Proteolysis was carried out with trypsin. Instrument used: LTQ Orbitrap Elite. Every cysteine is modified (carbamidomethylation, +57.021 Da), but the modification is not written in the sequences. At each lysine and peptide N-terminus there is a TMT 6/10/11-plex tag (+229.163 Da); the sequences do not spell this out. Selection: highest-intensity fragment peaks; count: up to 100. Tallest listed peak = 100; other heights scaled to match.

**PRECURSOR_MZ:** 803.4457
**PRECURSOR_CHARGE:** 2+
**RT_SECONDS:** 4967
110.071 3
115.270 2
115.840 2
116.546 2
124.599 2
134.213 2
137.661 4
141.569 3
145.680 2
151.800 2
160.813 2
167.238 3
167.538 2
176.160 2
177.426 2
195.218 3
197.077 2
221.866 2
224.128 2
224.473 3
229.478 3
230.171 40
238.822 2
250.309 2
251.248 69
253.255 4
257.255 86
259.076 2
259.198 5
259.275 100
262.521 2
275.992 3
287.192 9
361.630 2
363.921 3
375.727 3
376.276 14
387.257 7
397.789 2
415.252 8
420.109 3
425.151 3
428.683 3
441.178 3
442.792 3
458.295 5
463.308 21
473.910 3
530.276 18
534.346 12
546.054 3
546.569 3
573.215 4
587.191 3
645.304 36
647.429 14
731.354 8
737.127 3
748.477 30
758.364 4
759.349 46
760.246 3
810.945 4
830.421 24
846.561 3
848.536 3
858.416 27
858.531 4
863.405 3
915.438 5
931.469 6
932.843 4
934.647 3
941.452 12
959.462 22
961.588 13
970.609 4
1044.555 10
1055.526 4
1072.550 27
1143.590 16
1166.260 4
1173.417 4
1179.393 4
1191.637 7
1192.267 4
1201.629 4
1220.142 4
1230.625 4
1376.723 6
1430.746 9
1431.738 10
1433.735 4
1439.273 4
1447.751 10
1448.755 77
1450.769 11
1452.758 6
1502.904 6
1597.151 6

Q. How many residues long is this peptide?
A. Number of residues: 11.

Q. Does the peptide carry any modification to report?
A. No, nothing to report.

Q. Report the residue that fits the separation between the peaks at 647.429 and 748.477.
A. The two peaks differ by 101.048; this matches threonine (T), residue mass 101.048.

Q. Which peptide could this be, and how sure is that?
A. {"GQDDNVTLASK": "99%"}

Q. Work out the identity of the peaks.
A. 376.276 is y1; 463.308 is y2; 534.346 is y3; 647.429 is y4; 748.477 is y5; 961.588 is y7; 1191.637 is y9; 287.192 is b1; 415.252 is b2; 530.276 is b3; 645.304 is b4; 759.349 is b5; 858.416 is b6; 959.462 is b7; 1072.550 is b8; 1143.590 is b9; 1230.625 is b10; 941.452 is b7-H2O; 1055.526 is b8-NH3; 259.198 is a1; 387.257 is a2; 731.354 is a5; 830.421 is a6; 931.469 is a7; 1044.555 is a8; 230.171 is tag ion

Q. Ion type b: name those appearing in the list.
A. b1, b2, b3, b4, b5, b6, b7, b8, b9 and b10.